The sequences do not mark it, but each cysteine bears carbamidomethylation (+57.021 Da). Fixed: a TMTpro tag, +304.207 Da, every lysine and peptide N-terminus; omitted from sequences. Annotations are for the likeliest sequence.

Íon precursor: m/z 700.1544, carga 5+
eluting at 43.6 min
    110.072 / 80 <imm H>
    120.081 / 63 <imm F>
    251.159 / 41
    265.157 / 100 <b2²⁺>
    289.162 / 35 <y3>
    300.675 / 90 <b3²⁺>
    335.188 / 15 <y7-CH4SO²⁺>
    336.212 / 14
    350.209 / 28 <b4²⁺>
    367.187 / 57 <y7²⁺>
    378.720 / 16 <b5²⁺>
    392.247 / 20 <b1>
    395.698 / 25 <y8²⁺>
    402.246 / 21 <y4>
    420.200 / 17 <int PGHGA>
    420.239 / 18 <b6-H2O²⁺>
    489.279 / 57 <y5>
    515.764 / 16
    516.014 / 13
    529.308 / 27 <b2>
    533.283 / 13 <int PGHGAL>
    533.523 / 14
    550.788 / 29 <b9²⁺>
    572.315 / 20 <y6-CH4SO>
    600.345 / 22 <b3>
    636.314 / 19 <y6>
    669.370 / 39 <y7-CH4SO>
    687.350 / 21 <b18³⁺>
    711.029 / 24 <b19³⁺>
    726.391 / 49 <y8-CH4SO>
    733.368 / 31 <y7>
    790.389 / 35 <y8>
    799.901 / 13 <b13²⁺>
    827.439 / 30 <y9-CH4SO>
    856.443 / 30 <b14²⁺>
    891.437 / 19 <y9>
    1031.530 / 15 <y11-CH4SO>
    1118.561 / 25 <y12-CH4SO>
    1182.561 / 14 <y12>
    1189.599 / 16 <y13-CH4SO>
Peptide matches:
- SHAVGTAGDM[Oxidation]HTLLPGHGALASGFTGPM[Oxidation]SLGGR (prob. 0.99)
Mods: oxidation on M10 and oxidation on M28; Formula: C143[13C]7H239N43[15N]2O47S2; Theoretical neutral mass: 3495.7312 Da; Explained intensity: 92%; Taxon: Homo sapiens; Neutral mass: 3495.736 Da; Order taken from the database: T6-D9, M10-L13, P15-G18, L20-A21, S22-F24, G31-R33

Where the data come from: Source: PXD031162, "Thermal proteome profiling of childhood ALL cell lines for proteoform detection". The sample analysed here came from Homo sapiens. Sample conditions: material: cells; health: childhood B cell precursor acute lymphoblastic leukemia; extract: soluble protein after heat treatment; fraction: 55. Cleaved with trypsin. The mass spectrometer used was Q Exactive HF, with HCD as the fragmentation method.